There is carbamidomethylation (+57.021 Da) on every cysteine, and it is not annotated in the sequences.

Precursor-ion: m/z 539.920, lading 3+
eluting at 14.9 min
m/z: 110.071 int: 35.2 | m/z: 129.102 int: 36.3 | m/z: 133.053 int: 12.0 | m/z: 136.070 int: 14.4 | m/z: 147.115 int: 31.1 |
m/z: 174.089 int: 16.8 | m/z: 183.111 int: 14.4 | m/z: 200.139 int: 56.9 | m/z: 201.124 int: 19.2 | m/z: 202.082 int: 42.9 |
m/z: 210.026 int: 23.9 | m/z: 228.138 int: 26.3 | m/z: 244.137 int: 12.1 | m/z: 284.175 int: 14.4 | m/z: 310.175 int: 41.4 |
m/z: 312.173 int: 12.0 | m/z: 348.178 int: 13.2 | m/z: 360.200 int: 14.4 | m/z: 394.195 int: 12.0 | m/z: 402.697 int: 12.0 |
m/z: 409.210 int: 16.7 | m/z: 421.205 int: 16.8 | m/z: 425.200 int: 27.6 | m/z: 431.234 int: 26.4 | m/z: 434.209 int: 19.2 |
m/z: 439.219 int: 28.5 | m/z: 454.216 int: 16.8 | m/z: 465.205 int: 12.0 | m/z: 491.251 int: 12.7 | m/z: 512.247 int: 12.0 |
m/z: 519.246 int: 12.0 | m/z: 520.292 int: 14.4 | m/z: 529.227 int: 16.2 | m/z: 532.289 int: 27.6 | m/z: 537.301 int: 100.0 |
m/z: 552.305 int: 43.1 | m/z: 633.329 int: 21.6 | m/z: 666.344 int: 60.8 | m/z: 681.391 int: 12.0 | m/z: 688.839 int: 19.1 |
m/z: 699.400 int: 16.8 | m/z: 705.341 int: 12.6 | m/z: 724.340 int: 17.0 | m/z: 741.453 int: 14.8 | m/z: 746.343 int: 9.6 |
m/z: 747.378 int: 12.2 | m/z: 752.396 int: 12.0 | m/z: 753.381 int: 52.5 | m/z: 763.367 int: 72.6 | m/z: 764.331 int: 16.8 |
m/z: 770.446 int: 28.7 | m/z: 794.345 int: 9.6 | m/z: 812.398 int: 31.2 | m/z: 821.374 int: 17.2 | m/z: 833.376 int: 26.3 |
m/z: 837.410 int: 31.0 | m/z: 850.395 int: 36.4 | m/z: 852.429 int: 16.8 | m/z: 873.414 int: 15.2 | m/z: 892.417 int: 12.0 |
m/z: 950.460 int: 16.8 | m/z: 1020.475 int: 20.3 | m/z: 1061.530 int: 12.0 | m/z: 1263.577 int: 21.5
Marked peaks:
ion	m/z
y(3) +GQR	360.200
y(4) +A	431.234
y(5) +T	532.289
y(6) +T	633.329
y(7) +N	747.378
b(2) +NI	228.138
b(5) +ADD	529.227
y(9)-H2O	873.414
a(2)	200.139
Top hit: NIADDPTGSNTTAGQR, good, 90%
PTMs: none; Elemental formula: C63H104N22O28; Calculated mass: 1616.7390 Da; Neutral mass: 1616.738 Da; Order not fixed by the main ion series: N1-I2, A3-D5, P6-S9, G14-R16

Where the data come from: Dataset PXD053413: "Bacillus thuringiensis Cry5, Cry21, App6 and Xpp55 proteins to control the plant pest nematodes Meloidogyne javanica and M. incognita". The sample comes from Bacillus thuringiensis. enzyme=trypsin. Measurements were performed with TripleTOF 6600 as the instrument.